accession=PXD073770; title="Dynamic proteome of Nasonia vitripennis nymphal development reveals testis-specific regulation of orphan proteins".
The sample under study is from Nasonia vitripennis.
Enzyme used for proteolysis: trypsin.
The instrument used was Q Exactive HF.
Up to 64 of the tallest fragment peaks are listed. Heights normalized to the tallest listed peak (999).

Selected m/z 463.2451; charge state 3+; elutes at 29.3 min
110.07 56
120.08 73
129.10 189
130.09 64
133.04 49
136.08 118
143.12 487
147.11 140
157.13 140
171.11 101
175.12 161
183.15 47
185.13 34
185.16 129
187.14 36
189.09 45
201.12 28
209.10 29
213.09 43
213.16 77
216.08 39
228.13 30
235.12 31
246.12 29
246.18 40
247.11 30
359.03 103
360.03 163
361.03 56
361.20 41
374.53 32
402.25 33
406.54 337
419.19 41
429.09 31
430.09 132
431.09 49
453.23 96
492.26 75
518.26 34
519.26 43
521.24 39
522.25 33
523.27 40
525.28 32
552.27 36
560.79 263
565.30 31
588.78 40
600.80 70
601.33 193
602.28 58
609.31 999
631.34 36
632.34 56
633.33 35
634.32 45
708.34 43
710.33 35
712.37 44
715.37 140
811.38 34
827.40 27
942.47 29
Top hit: AVPHRDFYNIR, secure, 99%
Calculated mass: 1386.7157 Da
Error: -1.6 ppm
Share of listed intensity explained: 51%
Marked peaks:
imm. H: 110.07
imm. F: 120.08
imm. Y: 136.08
a2+: 143.12
b2+: 171.11
y1+: 175.12
internal NI: 228.13
internal PH: 235.12
y3+: 402.25
y9+++: 406.54
y7++: 492.26
y8-NH3++: 552.27
y8++: 560.79
y4+: 565.30
y9-NH3++: 600.80
y9++: 609.31
y5+: 712.37
y6+: 827.40